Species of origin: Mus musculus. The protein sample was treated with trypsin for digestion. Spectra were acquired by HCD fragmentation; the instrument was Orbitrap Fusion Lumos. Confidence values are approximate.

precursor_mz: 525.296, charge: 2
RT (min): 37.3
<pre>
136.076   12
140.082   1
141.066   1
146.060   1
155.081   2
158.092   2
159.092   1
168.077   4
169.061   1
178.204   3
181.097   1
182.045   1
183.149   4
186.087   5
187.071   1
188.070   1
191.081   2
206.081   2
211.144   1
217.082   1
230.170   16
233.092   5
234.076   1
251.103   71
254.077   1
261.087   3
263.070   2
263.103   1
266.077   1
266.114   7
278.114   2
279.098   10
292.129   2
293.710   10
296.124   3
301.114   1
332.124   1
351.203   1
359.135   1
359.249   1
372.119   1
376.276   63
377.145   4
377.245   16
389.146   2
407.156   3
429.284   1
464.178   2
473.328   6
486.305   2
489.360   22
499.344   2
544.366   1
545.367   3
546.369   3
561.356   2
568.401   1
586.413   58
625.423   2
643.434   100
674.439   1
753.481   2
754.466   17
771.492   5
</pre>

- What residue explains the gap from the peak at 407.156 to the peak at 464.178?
  Delta = 57.022; match: glycine (G) (residue mass 57.021).

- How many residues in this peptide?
  It contains 7 residues.

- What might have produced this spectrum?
  - DYQGPLK[TMT6plex]	0.98

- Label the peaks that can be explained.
  376.276 = y1, 489.360 = y2, 586.413 = y3, 643.434 = y4, 771.492 = y5, 279.098 = b2, 407.156 = b3, 464.178 = b4, 359.249 = y1-NH3, 568.401 = y3-H2O, 625.423 = y4-H2O, 754.466 = y5-NH3, 261.087 = b2-H2O, 389.146 = b3-H2O, 251.103 = a2, 155.081 = internal GP, 158.092 = internal QG-CO, 183.149 = internal PL-CO, 186.087 = internal QG, 211.144 = internal PL, 292.129 = internal YQ, 136.076 = Y immonium, 230.170 = cleaved tag

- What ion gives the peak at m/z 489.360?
  m/z 489.360 represents y2, namely the last 2 residues (LK), charge 1+.

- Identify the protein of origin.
  ATP-citrate synthase (Acly, Q91V92), residues 363 to 369.

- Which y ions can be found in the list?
  y1, y2, y3, y4 and y5.